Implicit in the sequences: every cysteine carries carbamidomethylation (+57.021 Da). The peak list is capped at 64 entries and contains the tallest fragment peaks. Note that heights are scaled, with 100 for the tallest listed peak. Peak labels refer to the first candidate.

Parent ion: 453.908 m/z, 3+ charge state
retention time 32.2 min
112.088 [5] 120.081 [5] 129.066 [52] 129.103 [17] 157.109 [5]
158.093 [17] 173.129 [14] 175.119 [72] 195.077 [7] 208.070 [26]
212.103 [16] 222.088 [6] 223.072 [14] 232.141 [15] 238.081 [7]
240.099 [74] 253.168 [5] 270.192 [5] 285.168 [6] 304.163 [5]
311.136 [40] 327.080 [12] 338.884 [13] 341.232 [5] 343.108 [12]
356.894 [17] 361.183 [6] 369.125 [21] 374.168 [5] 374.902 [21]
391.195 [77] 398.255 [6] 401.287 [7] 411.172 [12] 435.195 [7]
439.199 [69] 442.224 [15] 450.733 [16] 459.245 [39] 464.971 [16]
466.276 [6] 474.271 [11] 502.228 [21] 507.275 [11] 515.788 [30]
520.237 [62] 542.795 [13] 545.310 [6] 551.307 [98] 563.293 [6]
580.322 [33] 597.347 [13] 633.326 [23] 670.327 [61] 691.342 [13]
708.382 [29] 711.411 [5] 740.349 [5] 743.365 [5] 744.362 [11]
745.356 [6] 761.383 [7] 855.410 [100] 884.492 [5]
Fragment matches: {"175.119": "y1 +R", "304.163": "y2 +E", "391.195": "y3 +S", "520.237": "y4 +E", "633.326": "y5 +I", "157.109": "y1-H2O", "158.093": "y1-NH3", "374.168": "y3-NH3", "502.228": "y4-H2O", "341.232": "internal-AIR", "112.088": "immonium R-NH3"}
Putative IDs:
  EEAIRKIESER, probability 0.90
Molecular formula: C56H98N18O21
Calculated mass: 1358.7154 Da
Share of listed intensity explained: 22%
Cleavages seen: 5 of 10
From protein: Desmoplakin (DSP, P15924)
Order not fixed by the main ion series: E1-K6

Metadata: The sample originates from Homo sapiens. Protease for the digest: trypsin. MS/MS fragmentation: HCD.